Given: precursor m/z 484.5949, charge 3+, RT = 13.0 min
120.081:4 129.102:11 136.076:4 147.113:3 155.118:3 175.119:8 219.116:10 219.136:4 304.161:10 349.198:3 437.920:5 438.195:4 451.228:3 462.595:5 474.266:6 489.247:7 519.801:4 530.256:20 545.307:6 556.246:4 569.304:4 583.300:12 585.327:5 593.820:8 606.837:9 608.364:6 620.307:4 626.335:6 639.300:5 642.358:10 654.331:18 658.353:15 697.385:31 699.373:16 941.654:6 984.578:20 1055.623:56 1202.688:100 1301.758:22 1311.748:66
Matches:
  RPGGSAGAVGPAGLER (99%)
Chemical formula: C60H102N22O20 | Monoisotopic mass: 1450.7641 Da | Precursor error: -0.8 ppm | Explained intensity: 19% | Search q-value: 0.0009 | From protein: Uncharacterized protein (CHLRE_10g459950v5, A0A2K3DBT8) | Position in protein: 638-653 | Taxon: Chlamydomonas reinhardtii | Neutral mass: 1450.763 Da | Order not shown by the fragments: R1-G7, G13-L14
Assigned peaks: y1 at 175.12 | b5-H2O^2 at 219.12 | y2 at 304.16 | y4 at 474.27 | y5 at 545.31 | b7 at 583.30 | a8 at 626.34 | y6 at 642.36 | b8 at 654.33 | y7 at 699.37

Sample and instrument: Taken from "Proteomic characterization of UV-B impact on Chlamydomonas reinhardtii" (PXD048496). Species sampled: Chlamydomonas reinhardtii. Sample details: material: cells, membrane-enriched pellet; treatment: UV-B; time: 16 h; medium: High Salt Medium. Protein digestion was performed with trypsin. Spectra from Q Exactive HF.